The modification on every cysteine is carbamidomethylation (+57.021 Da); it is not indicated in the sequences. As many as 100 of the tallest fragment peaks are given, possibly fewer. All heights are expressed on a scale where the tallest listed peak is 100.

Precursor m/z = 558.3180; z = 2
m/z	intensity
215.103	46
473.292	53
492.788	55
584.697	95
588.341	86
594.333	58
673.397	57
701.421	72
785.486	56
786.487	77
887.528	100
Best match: MPTLK(+72.02)ANIR (likely)
Identified fragments:
473.292,y4
492.788,y8++
673.397,y5
786.487,y6
887.528,y7

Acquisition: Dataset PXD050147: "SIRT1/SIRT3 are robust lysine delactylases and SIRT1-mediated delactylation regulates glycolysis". The biological material was derived from Homo sapiens. HepG2 cell lysates were digested in solution with trypsin. Peptides were enriched with pan anti-Kla or pan anti-Kac antibody beads in NETN buffer, eluted with 0.1% TFA, and analysed label-free on a Q Exactive HF. Experimental condition: strain: HepG2; material: cells; health: hepatoblastoma; genotype: SIRT1 knockout; extract: lysine lactylation peptide enrichment (pan anti-Kla). The protease here was trypsin. Recorded with HCD fragmentation (instrument: Q Exactive HF).